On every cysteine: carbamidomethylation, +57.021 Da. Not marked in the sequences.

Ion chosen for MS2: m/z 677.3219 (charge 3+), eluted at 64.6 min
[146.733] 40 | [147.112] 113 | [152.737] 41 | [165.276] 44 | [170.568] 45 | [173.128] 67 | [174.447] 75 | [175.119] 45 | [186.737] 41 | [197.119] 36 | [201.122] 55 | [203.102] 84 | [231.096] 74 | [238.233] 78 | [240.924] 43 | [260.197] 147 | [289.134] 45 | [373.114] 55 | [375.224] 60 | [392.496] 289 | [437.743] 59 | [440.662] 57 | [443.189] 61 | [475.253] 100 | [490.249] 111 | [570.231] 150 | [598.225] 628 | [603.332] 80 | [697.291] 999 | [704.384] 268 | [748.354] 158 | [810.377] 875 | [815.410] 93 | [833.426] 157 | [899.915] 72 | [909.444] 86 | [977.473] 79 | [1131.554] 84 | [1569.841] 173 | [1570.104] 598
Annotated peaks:
* 147.112 = y1 +K
* 260.197 = y2 +L
* 375.224 = y3 +D
* 490.249 = y4 +D
* 603.332 = y5 +L
* 704.384 = y6 +T
* 833.426 = y7 +E
* 598.225 = b5
* 697.291 = b6 +V
* 810.377 = b7 +L
* 909.444 = b8 +V
* 815.410 = y7-18
* 570.231 = a5
* 203.102 = int(ET-28)
* 231.096 = int(ET)
Ranked matches:
* [Gln->pyro-Glu]-QADYHVLVQCETLDDLK (prob. 99%)
Modifications: cyclisation to pyroglutamate on the N-terminus
Calculated monoisotopic mass: 2028.9463 Da
Matched intensity: 62%
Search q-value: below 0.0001
Species: Schistosoma mansoni
Stretches of unproven order: Q1-H5, Q9-C10

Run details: The sample under study is from Schistosoma mansoni. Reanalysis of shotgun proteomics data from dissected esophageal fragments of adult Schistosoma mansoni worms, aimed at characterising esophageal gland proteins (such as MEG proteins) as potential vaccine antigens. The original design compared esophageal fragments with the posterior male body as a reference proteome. Experimental condition: material: esophageal fragment of adult worm; time: adult, 45 days after mouse infection. Proteolytic enzyme: trypsin. Recorded on Q Exactive HF.